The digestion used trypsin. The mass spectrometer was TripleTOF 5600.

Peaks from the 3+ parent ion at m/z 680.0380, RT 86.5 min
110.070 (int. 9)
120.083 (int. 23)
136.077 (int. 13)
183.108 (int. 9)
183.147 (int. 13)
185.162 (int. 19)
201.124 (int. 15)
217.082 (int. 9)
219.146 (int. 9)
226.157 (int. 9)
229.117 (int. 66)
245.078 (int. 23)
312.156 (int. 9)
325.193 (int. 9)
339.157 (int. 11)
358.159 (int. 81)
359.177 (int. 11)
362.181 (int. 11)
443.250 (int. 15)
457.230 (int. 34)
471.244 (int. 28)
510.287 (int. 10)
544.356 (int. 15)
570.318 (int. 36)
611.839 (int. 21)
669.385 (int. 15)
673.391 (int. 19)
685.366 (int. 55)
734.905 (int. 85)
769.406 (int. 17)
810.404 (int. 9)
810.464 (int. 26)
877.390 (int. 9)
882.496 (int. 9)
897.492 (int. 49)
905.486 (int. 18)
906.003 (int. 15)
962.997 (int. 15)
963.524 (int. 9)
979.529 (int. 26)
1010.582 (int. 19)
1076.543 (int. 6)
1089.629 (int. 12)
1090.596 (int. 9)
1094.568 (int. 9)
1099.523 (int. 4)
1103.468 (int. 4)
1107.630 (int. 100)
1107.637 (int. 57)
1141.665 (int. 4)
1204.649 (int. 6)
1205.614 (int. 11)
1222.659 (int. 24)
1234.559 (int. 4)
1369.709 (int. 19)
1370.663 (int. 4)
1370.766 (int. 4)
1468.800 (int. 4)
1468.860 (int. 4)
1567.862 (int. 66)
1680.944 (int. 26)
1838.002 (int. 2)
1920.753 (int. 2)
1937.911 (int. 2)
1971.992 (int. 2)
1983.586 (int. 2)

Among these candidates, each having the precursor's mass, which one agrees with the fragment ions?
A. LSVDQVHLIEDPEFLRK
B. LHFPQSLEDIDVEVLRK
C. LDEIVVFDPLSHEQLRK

Candidate C. b and y ions with a match: 3 for A, 1 for B and 21 for C.

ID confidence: 99%
Annotated peaks: 544.356: y4; 673.391: y5; 810.464: y6; 897.492: y7; 1010.582: y8; 1107.630: y9; 1222.659: y10; 611.839: y10++; 1369.709: y11; 685.366: y11++; 1468.800: y12; 734.905: y12++; 1567.862: y13; 1680.944: y14; 905.486: y15++; 962.997: y16++; 229.117: b2; 358.159: b3; 471.244: b4; 570.318: b5; 669.385: b6; 1089.629: y9-H2O; 1090.596: y9-NH3; 1204.649: y10-H2O; 1205.614: y10-NH3; 201.124: a2; 443.250: a4; 217.082: DE-CO internal; 245.078: DE internal; 457.230: DEIV internal; 110.070: H immonium; 120.083: F immonium